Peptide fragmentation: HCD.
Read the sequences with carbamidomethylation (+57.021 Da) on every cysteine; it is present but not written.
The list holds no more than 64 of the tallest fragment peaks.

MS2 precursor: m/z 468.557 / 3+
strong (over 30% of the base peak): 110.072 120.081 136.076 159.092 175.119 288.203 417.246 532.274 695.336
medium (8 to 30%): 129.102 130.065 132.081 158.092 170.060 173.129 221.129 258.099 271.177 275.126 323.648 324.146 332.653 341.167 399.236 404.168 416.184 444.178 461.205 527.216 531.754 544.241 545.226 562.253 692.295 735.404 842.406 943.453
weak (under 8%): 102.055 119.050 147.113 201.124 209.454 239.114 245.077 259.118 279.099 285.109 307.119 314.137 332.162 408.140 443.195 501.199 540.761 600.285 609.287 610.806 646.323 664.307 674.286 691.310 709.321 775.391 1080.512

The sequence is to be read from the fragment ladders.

A neutral mass of 1402.649 Da follows from the precursor at m/z 468.557 with charge 3+.

y ions in order from the C-terminus, measured from water plus a proton (19.018):
y1 175.119: +156.101 = R
y2 288.203: +113.084 = L/I
y3 417.246: +129.043 = E
y4 532.274: +115.028 = a gap consistent with D
y5 695.336: +163.062 = Y
y6 842.406: +147.070 = F
y7 943.453: +101.047 = T
y8 1080.512: +137.059 = H
Step from the final y ion to the whole peptide (MH+): 323.14 = perhaps H + W (order unknown)

Starting from a proton (1.007), the b series reads from the N-terminus:
b2 324.146: +323.139 = perhaps H + W (order unknown)
b3 461.205: +137.059 = H
b4 562.253: +101.048 = T
b5 709.321: +147.068 = F

That gives [gap 323.139]HTFY[gap 115.028]ELR; these steps do not settle the rest. Any L could be I.

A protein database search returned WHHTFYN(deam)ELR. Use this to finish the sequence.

- WH: calculated 323.138, observed 323.139
- N(deam): calculated 115.027, observed 115.028
Whole peptide: calculated 1402.642 Da, measured 1402.649.

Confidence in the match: 99%
Peak assignments: 175.119: y1, 288.203: y2, 417.246: y3, 532.274: y4, 695.336: y5, 842.406: y6, 943.453: y7, 1080.512: y8, 540.761: y8++, 609.287: y9++, 324.146: b2, 461.205: b3, 562.253: b4, 709.321: b5, 158.092: y1-NH3, 271.177: y2-NH3, 399.236: y3-H2O, 531.754: y8-H2O++, 600.285: y9-H2O++, 443.195: b3-H2O, 544.241: b4-H2O, 691.310: b5-H2O, 239.114: internal HT, 245.077: internal N(deam)E, 275.126: internal HH, 279.099: internal YN(deam), 408.140: internal YN(deam)E, 527.216: internal TFYN(deam), 102.055: E immonium, 110.072: H immonium, 120.081: F immonium, 136.076: Y immonium, 159.092: W immonium